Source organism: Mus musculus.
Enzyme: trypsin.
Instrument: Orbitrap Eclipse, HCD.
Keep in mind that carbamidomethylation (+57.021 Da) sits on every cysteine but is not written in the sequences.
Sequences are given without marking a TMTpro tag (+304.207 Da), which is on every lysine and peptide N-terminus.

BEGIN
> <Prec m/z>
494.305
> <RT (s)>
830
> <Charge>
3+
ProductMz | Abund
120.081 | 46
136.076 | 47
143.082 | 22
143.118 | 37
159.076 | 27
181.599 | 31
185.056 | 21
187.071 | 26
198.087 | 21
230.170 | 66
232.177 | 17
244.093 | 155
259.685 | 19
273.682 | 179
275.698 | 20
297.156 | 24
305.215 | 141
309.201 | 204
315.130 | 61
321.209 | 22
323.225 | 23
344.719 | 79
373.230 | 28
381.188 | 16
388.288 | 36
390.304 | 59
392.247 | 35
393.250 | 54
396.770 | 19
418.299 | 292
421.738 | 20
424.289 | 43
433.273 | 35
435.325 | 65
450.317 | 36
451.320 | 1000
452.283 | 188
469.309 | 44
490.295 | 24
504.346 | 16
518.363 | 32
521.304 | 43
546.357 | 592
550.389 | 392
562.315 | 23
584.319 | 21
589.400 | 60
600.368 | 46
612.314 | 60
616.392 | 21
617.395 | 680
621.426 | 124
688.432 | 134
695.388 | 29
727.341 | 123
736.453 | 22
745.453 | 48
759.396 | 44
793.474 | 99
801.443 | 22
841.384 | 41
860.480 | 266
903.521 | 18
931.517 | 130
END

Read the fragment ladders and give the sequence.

A precursor at m/z 494.305 with charge 3+ means a neutral mass of 1479.893 Da.

y ladder, read from the C-terminal end, beginning with water plus a proton (19.018):
y1 451.320: +432.302 = K(+304.21)
y2 550.389: +99.069 = V
y3 621.426: +71.037 = A
y4 736.453: +115.027 = maybe D
y5 793.474: +57.021 = G
Remainder from the last y ion to MH+: 687.43 = an open gap

Here is the b series, read from the N-terminus and starting from a proton (1.007):
b1 418.299: +417.292 = L/I with the terminal +304.21
b2 546.357: +128.058 = Q
b3 617.395: +71.038 = A
b4 688.432: +71.037 = A
b5 745.453: +57.021 = G
b6 860.480: +115.027 = maybe D
b7 931.517: +71.037 = A
Spacing between the final b ion and MH+ minus water: 531.37 = a gap that could be K(+304.21) + V

These singly charged ions give only part of the sequence: LQAAG[gap 115.027]AVK. Leu and Ile weigh the same, so both are written L.

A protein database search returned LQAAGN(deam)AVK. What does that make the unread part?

115.027 = N(deam) (calculated 115.027)
Its calculated mass is 1479.891 Da, and the precursor gives 1479.893.

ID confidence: almost certain, 99%
What each peak is:
451.320 → y1
617.395 → b3
546.357 → b2
550.389 → y2
418.299 → b1
860.480 → b6
244.093 → int. AGN(deam)
305.215 → whole tag
688.432 → b4
931.517 → b7
621.426 → y3
793.474 → y5
315.130 → int. AAGN(deam)
589.400 → a3
390.304 → a1
745.453 → b5
600.368 → b3-NH3
518.363 → a2
159.076 → int. N(deam)A-CO
187.071 → int. N(deam)A
736.453 → y4
143.082 → int. AA
275.698 → y2++
903.521 → a7